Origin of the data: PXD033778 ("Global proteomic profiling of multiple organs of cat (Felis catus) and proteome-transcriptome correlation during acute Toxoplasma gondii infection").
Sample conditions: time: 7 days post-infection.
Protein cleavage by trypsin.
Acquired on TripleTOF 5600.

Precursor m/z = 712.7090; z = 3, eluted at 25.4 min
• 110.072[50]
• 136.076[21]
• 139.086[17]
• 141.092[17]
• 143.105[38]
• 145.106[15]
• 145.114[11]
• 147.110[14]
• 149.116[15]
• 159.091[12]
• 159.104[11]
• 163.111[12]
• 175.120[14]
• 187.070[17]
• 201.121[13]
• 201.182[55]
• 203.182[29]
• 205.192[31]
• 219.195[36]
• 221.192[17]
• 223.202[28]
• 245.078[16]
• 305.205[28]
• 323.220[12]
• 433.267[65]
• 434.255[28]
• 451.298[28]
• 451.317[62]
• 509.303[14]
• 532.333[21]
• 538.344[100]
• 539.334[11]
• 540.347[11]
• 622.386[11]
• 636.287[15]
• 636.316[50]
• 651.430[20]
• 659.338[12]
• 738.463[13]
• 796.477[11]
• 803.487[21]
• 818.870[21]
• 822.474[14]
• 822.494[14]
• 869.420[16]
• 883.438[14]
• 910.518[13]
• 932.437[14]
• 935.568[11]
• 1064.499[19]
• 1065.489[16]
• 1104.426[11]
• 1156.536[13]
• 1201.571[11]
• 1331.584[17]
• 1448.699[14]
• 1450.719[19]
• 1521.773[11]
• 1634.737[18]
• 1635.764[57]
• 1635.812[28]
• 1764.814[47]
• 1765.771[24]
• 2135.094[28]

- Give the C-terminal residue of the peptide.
  Lysine, i.e. K.

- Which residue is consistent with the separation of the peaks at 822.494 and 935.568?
  Spacing 113.074 -> leucine or isoleucine (L/I), residue mass 113.084.

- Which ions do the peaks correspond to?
  - 110.072: immonium H
- 159.091: immonium W
- 434.255: b1
- 451.317: y1
- 636.316: b3
- 822.494: y4
- 935.568: y5
- 1064.499: b6
- 1201.571: b7

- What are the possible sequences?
  (itraq8)-ESDWNQHLELEK(itraq8) [99%]